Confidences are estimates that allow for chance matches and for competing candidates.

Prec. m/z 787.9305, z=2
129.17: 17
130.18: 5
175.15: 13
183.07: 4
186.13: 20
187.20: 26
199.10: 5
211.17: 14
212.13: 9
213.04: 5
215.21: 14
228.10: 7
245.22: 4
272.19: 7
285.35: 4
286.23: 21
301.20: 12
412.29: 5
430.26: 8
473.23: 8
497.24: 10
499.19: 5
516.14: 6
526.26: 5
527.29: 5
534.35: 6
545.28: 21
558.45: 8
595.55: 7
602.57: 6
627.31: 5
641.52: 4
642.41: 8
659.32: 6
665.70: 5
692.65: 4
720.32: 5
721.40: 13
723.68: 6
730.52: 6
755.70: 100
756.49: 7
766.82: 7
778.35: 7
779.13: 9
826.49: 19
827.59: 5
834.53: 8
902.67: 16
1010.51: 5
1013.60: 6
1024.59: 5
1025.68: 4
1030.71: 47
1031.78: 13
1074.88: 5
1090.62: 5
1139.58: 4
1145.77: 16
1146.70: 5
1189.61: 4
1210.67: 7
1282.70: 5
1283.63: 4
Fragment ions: y_9 (1030.71) | y_2-NH3 (286.23) | b_5 (545.28) | a_8 (826.49) | y_1-H2O (129.17) | y_10 (1145.77) | y_6 (721.40) | y_9 13C (1031.78) | precursor-H2O++ (779.13) | y_7 (834.53) | b_6 (642.41) | y_5 (558.45) | b_4 (430.26) | b_2-NH3 (228.10) | y_13++ (730.52) | y_9-NH3 (1013.60) | b_4-H2O (412.29) | y_10 13C (1146.70) | b_5-H2O (527.29) | b_2 (245.22) | y_2-H2O (285.35)
Match: DEGKDPVLYVVGRK, 99%
PTMs: none
Error: +0.0 ppm
Intensity explained: 38%
Cleavages seen: 8 of 13
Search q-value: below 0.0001
Precursor neutral mass: 1573.846 Da
Residues whose order the peaks leave open: G3-K4, V10-K14

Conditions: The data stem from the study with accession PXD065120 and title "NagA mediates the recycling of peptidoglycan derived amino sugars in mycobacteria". Species of origin: Mycolicibacterium smegmatis. Experimental condition: material: whole cells; medium: Middlebrook 7H9; time: mid-exponential phase (OD600 0.8); genotype: wild type. Proteolysis was carried out with trypsin. Acquisition was done on Orbitrap Fusion. Fragment m/z values are accurate only to about 0.5.